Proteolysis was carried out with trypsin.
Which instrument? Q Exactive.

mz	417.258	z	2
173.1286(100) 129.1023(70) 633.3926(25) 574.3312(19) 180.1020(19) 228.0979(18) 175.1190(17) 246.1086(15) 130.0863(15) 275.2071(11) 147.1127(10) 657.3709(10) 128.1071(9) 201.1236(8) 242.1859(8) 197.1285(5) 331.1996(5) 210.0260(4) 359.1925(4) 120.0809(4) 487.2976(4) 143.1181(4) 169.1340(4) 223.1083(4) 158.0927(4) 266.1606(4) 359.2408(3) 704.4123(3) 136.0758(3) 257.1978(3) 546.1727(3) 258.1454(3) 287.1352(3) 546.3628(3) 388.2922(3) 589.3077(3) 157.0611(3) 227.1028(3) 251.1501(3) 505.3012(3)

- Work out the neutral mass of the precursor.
  Taking the proton mass 1.00728 off the m/z and then multiplying by 2 gives 832.501 Da.

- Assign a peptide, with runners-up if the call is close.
  SISSALKK (prob. 98%)

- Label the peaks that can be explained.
  173.1286 [a2], 129.1023 [y1-H2O], 633.3926 [y6], 228.0979 [int(SSA-H2O)], 246.1086 [int(SSA)], 130.0863 [y1-NH3], 275.2071 [y2], 147.1127 [y1], 201.1236 [b2], 359.1925 [int(ISSA)], 257.1978 [y2-H2O], 546.3628 [y5], 388.2922 [y3]

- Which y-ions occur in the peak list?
  y1, y2, y3, y5 and y6.

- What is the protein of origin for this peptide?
  Methyl-accepting chemotaxis protein (TDE_0640, Q73Q04), residues 601 to 608.

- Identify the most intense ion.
  m/z 173.1286 is labelled a2, which refers to the first 2 residues (SI), charge 1+, minus CO.